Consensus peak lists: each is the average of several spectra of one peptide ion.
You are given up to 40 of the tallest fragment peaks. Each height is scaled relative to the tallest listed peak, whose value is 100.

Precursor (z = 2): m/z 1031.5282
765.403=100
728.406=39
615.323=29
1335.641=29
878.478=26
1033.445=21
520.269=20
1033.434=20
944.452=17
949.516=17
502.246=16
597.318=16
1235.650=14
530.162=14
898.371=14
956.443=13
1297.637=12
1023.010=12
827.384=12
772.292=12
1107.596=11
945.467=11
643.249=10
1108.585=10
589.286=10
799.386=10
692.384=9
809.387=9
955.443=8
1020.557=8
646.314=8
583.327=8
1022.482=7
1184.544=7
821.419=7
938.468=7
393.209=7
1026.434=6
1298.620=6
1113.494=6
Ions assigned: 765.403 is y7+, 878.478 is y8+, 520.269 is b5+, 949.516 is y9+, 1235.650 is y12+, 1297.637 is b13+, 1023.010 is precursor-NH3++, 827.384 is b8+, 1107.596 is y11+, 1108.585 is y11+ isotope, 589.286 is b6-H2O+, 799.386 is a8+, 809.387 is b8-H2O+, 955.443 is b9+, 1020.557 is y10+, 646.314 is b7-H2O+, 1184.544 is b12+, 821.419 is y16++, 938.468 is y18++, 1298.620 is b13+ isotope, 1113.494 is b11+
Best match: VSSFVSGYQSAALPSTSFVK
P(correct): 99%
Mods: none
Share of listed intensity explained: 52%

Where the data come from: Organism(s): Zea mays. The data were collected using CID fragmentation.